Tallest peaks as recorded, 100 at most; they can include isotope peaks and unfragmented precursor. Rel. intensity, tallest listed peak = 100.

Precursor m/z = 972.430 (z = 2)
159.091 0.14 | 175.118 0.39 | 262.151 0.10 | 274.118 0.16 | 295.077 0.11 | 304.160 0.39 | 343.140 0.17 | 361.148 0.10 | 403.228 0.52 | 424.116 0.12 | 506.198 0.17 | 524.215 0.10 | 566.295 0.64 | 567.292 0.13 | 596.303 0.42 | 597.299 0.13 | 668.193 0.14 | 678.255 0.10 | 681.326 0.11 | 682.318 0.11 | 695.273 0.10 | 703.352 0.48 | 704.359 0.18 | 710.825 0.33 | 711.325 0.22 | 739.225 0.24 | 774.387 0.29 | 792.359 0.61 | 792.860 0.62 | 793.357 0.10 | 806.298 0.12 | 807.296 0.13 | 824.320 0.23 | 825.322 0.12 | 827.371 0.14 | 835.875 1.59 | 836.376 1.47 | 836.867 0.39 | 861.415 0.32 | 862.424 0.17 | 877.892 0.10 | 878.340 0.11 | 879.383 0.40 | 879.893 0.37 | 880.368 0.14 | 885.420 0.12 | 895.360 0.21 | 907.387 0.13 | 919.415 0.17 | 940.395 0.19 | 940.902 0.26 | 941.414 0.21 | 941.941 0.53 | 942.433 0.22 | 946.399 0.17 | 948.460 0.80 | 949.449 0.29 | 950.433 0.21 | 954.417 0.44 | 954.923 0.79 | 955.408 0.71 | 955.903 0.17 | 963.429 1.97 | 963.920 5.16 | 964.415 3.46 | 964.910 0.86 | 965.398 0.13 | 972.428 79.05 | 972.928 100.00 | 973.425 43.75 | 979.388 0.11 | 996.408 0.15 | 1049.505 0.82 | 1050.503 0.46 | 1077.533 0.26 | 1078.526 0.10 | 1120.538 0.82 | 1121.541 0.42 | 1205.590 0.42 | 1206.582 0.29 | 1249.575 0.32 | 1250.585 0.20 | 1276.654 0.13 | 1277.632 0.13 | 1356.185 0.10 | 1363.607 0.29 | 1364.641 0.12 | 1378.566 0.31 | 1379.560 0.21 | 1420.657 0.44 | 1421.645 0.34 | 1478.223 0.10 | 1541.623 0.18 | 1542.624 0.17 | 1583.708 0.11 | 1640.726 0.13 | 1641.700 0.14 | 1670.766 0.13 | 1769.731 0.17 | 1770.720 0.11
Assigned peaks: {"175.118": "y1 +R", "304.160": "y2 +E", "403.228": "y3 +V", "566.295": "y4 +Y", "703.352": "y5 +H", "774.387": "y6 +A", "861.415": "y7 +S", "948.460": "y8 +S", "1049.505": "y9 +T", "1120.538": "y10 +A", "1249.575": "y11 +E", "1363.607": "y12 +N", "682.318": "y12^2", "1420.657": "y13 +G", "710.825": "y13^2", "1583.708": "y14 +Y", "792.359": "y14^2", "1670.766": "y15 +S", "835.875": "y15^2", "879.383": "y16^2 +S", "274.118": "b2 +WS", "361.148": "b3 +S", "524.215": "b4 +Y", "695.273": "b6 +GN", "824.320": "b7 +E", "895.360": "b8 +A", "996.408": "b9 +T", "1378.566": "b13", "1541.623": "b14 +Y", "1640.726": "b15 +V", "1769.731": "b16 +E", "827.371": "y15-NH3^2", "343.140": "b3-H2O", "506.198": "b4-H2O", "678.255": "b6-NH3", "806.298": "b7-H2O", "807.296": "b7-NH3", "878.340": "b8-NH3", "979.388": "b9-NH3", "963.429": "precursor-H2O^2", "963.920": "precursor-NH3^2", "972.428": "precursor^2", "159.091": "Imm-W", "704.359": "y5 M+1", "711.325": "y13^2 M+1", "792.860": "y14^2 M+1", "793.357": "y14^2 M+2", "825.322": "b7 M+1", "836.376": "y15^2 M+1", "862.424": "y7 M+1", "879.893": "y16^2 M+1", "964.415": "precursor-NH3^2 M+1", "964.910": "precursor-NH3^2 M+2", "972.928": "precursor^2 M+1", "973.425": "precursor^2 M+2", "1050.503": "y9 M+1", "1121.541": "y10 M+1", "1250.585": "y11 M+1", "1379.560": "b13 M+1", "1542.624": "b14 M+1", "1770.720": "b16 M+1"}
What it could be:
  WSSYGNEATSSAHYVER (prob. 0.99)
Mods: none
Molecular formula: C84H118N24O30
Monoisotopic mass: 1942.8446 Da
Matched intensity: 97%
Observed mass: 1942.845 Da
Stretches of unproven order: none

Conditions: Sample conditions: run type: standard. Precursors were fragmented using HCD. Source: synthetic peptides.